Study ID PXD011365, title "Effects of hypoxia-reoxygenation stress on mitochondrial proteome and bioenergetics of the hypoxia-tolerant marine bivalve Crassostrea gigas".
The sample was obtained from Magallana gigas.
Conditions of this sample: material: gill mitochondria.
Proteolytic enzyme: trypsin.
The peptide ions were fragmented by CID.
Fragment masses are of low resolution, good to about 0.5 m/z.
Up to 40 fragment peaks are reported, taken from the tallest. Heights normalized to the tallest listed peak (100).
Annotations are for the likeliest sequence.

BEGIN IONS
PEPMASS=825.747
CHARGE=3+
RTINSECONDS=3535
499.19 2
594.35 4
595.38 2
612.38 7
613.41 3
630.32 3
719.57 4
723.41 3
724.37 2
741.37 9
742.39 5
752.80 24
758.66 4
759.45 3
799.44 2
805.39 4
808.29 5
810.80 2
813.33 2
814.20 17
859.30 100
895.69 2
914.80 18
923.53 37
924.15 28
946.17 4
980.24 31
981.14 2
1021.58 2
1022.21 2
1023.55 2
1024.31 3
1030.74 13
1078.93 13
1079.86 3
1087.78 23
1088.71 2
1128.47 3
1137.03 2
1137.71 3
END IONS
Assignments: 859.30 = y16 2+; 923.53 = y17 2+ +E; 980.24 = y18 2+ +L; 1030.74 = y19 2+ +T; 1087.78 = y20 2+ +N; 1137.03 = y21 2+ +V; 630.32 = b6; 612.38 = b6-H2O; 741.37 = b7-H2O; 914.80 = y17-H2O 2+ or y17-NH3 2+; 1078.93 = y20-H2O 2+ or y20-NH3 2+
Candidates, best first:
1. TTVNTLEPPLFSSHGSNAYLGNR, probability 90%
PTMs: none
Chemical formula: C108H167N31O36
Theoretical neutral mass: 2474.2190 Da
Matched intensity: 64%
Observed mass: 2474.219 Da
Order not shown by the fragments: P8-R23